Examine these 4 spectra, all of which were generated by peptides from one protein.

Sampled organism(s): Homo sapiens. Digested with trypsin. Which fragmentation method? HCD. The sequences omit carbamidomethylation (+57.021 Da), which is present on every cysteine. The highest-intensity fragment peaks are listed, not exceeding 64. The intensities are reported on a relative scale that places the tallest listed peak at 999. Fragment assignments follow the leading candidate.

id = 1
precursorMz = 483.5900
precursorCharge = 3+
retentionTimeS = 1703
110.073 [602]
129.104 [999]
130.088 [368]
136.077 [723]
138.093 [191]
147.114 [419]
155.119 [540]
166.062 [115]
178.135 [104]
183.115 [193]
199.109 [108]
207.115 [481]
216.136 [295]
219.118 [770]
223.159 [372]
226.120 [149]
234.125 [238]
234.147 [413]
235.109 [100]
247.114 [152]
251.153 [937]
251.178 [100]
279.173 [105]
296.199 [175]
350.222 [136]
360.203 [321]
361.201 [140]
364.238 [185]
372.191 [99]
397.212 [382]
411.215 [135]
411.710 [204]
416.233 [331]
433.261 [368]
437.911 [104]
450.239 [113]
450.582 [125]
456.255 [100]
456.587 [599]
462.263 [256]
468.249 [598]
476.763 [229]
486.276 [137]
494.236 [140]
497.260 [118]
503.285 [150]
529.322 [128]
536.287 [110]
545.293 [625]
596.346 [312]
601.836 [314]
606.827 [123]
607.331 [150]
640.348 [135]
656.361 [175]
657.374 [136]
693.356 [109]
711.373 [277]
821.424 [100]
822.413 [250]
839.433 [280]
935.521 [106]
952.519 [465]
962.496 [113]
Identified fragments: 147.114 = y1 +K | 234.147 = y2 +S | 397.212 = y3 +Y | 199.109 = y3++ | 468.249 = y4 +A | 596.346 = y5 +K | 711.373 = y6 +D | 839.433 = y7 +Q | 952.519 = y8 +I | 476.763 = y8++ | 545.293 = y9++ +H | 601.836 = y10++ +L | 247.114 = b2 +M[Oxidation]V | 497.260 = b4 +LH | 129.104 = y1-H2O | 130.088 = y1-NH3 | 216.136 = y2-H2O | 450.239 = y4-H2O | 693.356 = y6-H2O | 821.424 = y7-H2O | 822.413 = y7-NH3 | 411.215 = y7-H2O++ | 411.710 = y7-NH3++ | 536.287 = y9-H2O++ | 183.115 = b2-CH4SO | 296.199 = b3-CH4SO | 433.261 = b4-CH4SO | 219.118 = a2 | 462.263 = p-CH4SO+++ | 207.115 = AY-CO internal | 223.159 = LH-CO internal | 235.109 = AY internal | 251.153 = LH internal | 350.222 = VLH internal | 364.238 = LHI internal | 372.191 = QDK internal | 110.073 = imm H | 136.077 = imm Y
Sequences that fit:
#1 M[Oxidation]VLHIQDKAYSK: probable, 90%

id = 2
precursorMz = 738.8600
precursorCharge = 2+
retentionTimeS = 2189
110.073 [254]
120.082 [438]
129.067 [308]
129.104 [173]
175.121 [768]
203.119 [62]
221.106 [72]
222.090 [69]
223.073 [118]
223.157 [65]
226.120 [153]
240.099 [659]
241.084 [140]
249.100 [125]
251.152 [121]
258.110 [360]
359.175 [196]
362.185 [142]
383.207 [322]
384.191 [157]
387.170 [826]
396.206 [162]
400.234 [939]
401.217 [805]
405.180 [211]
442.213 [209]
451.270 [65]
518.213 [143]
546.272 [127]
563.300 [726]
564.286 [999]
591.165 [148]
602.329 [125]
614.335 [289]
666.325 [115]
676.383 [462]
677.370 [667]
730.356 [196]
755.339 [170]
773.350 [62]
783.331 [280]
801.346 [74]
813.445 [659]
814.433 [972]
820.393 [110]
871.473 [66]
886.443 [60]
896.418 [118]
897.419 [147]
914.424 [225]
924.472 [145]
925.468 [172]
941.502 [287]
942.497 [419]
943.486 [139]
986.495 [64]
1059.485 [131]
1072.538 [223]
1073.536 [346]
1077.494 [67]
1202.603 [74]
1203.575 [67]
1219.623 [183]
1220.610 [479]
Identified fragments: 175.121 = y1 +R | 400.234 = y3 +PQ | 563.300 = y4 +Y | 676.383 = y5 +L | 813.445 = y6 +H | 941.502 = y7 +Q | 1072.538 = y8 +M | 1219.623 = y9 +F | 258.110 = b2 +EQ | 405.180 = b3 +F | 801.346 = b6 +MQH | 914.424 = b7 +L | 1077.494 = b8 +Y | 383.207 = y3-NH3 | 546.272 = y4-NH3 | 924.472 = y7-NH3 | 1202.603 = y9-NH3 | 240.099 = b2-H2O | 241.084 = b2-NH3 | 387.170 = b3-H2O | 518.213 = b4-H2O | 783.331 = b6-H2O | 896.418 = b7-H2O | 1059.485 = b8-H2O | 773.350 = a6 | 730.356 = p-NH3++ | 223.157 = HL-CO internal | 226.120 = PQ internal | 251.152 = HL internal | 110.073 = imm H | 120.082 = imm F
Sequences that fit:
#1 EQFMQHLYPQR: confident, 99%

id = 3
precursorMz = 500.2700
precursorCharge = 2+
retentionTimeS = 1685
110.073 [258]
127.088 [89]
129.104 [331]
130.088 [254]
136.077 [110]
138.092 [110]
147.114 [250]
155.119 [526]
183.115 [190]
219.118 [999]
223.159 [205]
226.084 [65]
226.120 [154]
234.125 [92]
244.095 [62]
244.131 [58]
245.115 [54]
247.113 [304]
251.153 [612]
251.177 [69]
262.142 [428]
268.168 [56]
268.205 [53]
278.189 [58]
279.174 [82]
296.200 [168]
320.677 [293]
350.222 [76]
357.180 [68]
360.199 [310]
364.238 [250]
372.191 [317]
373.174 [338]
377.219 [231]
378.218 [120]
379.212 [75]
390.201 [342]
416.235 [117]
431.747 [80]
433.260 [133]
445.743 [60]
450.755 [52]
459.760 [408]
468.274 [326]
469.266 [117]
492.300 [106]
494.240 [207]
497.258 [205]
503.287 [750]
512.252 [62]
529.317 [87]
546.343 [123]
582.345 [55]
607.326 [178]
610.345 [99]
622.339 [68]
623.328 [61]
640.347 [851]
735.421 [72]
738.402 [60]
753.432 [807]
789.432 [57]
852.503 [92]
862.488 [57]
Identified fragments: 147.114 = y1 +K | 262.142 = y2 +D | 390.201 = y3 +Q | 503.287 = y4 +I | 640.347 = y5 +H | 320.677 = y5++ | 753.432 = y6 +L | 377.219 = y6++ | 852.503 = y7 +V | 247.113 = b2 +M[Oxidation]V | 360.199 = b3 +L | 497.258 = b4 +H | 610.345 = b5 +I | 738.402 = b6 +Q | 129.104 = y1-H2O | 130.088 = y1-NH3 | 244.131 = y2-H2O | 245.115 = y2-NH3 | 372.191 = y3-H2O | 373.174 = y3-NH3 | 622.339 = y5-H2O | 735.421 = y6-H2O | 183.115 = b2-CH4SO | 296.200 = b3-CH4SO | 433.260 = b4-CH4SO | 546.343 = b5-CH4SO | 789.432 = b7-CH4SO | 219.118 = a2 | 469.266 = a4 | 582.345 = a5 | 468.274 = p-CH4SO++ | 223.159 = LH-CO internal | 244.095 = QD internal | 251.153 = LH internal | 350.222 = VLH internal | 357.180 = IQD internal | 364.238 = LHI internal | 379.212 = HIQ internal | 492.300 = LHIQ internal | 494.240 = HIQD internal | 110.073 = imm H
Sequences that fit:
#1 M[Oxidation]VLHIQDK: probable, 90%

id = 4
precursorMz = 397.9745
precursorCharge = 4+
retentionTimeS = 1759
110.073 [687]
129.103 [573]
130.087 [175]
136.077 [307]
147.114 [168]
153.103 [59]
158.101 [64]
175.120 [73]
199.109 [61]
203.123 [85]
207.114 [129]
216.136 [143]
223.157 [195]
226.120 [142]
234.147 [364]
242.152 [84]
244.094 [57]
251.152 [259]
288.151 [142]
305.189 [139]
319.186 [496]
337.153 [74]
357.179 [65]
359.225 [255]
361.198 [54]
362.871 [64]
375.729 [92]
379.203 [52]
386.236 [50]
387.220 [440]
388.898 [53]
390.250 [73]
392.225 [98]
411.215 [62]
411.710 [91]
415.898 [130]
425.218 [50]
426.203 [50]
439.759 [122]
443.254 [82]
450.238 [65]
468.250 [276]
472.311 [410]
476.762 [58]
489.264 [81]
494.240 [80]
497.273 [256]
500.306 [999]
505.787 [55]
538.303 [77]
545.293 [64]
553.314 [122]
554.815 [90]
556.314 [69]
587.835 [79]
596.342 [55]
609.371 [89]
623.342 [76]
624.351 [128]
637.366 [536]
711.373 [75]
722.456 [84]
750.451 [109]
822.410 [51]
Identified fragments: 147.114 = y1 +K | 234.147 = y2 +S | 199.109 = y3++ +Y | 468.250 = y4 +A | 596.342 = y5 +K | 711.373 = y6 +D | 476.762 = y8++ +IQ | 545.293 = y9++ +H | 288.151 = b2 +RM | 387.220 = b3 +V | 500.306 = b4 +L | 637.366 = b5 +H | 319.186 = b5++ | 750.451 = b6 +I | 375.729 = b6++ | 439.759 = b7++ +Q | 497.273 = b8++ +D | 129.103 = y1-H2O | 130.087 = y1-NH3 | 216.136 = y2-H2O | 379.203 = y3-H2O | 450.238 = y4-H2O | 822.410 = y7-NH3 | 411.215 = y7-H2O++ | 411.710 = y7-NH3++ | 587.835 = b10-H2O++ | 359.225 = a3 | 472.311 = a4 | 609.371 = a5 | 722.456 = a6 | 223.157 = LH-CO internal | 242.152 = IQ internal | 244.094 = QD internal | 251.152 = LH internal | 357.179 = IQD internal | 494.240 = HIQD internal | 110.073 = imm H | 136.077 = imm Y
Sequences that fit:
#1 RMVLHIQDKAYSK: confident, 99%

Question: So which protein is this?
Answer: tRNA wybutosine-synthesizing protein 5 (TYW5, A2RUC4).

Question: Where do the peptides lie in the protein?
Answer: EQFMQHLYPQR (17-27), RMVLHIQDKAYSK (300-312), MVLHIQDK (301-308), MVLHIQDKAYSK (301-312).

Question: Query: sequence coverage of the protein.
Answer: Of the 315 residues in the protein, the peptides cover 24, or 8%.